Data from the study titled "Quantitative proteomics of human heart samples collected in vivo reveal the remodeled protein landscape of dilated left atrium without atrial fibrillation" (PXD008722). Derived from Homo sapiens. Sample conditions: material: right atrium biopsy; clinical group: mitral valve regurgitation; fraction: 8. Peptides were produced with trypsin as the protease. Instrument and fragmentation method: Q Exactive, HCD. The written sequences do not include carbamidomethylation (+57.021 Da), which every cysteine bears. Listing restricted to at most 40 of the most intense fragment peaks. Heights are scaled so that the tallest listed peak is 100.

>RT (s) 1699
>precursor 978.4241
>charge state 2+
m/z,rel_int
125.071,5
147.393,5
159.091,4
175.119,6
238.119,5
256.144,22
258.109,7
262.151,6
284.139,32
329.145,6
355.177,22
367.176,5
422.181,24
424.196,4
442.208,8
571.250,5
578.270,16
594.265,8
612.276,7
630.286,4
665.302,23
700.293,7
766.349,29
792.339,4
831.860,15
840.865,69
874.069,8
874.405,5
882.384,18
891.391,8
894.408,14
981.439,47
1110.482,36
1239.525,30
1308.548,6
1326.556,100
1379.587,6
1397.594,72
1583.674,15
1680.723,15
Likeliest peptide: SSTPWASEESQTSGVCSR
Chance of being right: 99%
Modified residues: only the fixed ones
Elemental formula: C78H122N24O33S
Precursor mass error: +0.5 ppm
Bonds covered: 15 of 17
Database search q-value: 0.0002
Neutral mass: 1954.834 Da
Order taken from the database: G14-V15
Matched peaks: 159.091 (imm W), 175.119 (y1), 256.144 (internal-PW-CO), 258.109 (b3-H2O), 262.151 (y2), 284.139 (internal-PW), 355.177 (internal-PWA), 422.181 (y3), 442.208 (internal-PWAS), 571.250 (internal-PWASE), 578.270 (y5), 612.276 (b6-H2O), 630.286 (b6), 665.302 (y6), 700.293 (internal-PWASEE), 766.349 (y7), 792.339 (y14++), 831.860 (y15-H2O++), 840.865 (y15++), 882.384 (y16-H2O++), 891.391 (y16++), 894.408 (y8), 981.439 (y9), 1110.482 (y10), 1239.525 (y11), 1308.548 (y12-H2O), 1326.556 (y12), 1379.587 (y13-H2O), 1397.594 (y13), 1583.674 (y14), 1680.723 (y15)